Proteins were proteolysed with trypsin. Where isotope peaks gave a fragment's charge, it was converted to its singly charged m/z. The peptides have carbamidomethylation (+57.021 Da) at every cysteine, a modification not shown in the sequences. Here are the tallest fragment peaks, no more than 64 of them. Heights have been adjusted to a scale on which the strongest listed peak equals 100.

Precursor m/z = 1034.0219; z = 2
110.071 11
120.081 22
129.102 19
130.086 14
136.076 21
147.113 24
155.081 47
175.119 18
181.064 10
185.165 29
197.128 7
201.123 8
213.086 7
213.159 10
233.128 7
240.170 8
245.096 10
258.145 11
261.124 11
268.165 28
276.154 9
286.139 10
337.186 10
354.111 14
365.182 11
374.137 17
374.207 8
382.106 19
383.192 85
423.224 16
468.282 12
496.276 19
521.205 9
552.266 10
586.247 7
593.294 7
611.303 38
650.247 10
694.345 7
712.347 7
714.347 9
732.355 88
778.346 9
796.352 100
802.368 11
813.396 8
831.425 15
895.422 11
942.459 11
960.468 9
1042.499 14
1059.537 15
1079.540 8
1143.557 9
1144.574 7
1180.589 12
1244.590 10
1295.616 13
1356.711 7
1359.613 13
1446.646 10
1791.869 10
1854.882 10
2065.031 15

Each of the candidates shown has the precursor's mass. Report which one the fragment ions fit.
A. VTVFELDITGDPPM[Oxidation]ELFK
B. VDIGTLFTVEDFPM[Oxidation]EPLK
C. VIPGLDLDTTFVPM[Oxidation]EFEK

Option C.

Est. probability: 0.99
Matched peaks:
* 120.081 = immonium F
* 129.102 = y1-H2O
* 130.086 = y1-NH3
* 147.113 = y1
* 185.165 = a2
* 213.159 = b2
* 258.145 = y2-H2O
* 268.165 = internal IPG
* 276.154 = y2
* 286.139 = internal GLD
* 374.137 = internal PM[Oxidation]E
* 383.192 = internal PGLD
* 423.224 = y3
* 496.276 = internal PGLDL
* 521.205 = internal PM[Oxidation]EF
* 552.266 = y4
* 611.303 = internal PGLDLD
* 650.247 = internal PM[Oxidation]EFE
* 732.355 = y6-CH4SO
* 778.346 = y6-H2O
* 796.352 = y6
* 831.425 = y7-CH4SO
* 895.422 = y7
* 1042.499 = y8
* 1079.540 = y9-CH4SO
* 1180.589 = y10-CH4SO
* 1244.590 = y10
* 1295.616 = y11-CH4SO
* 1359.613 = y11
* 1854.882 = y16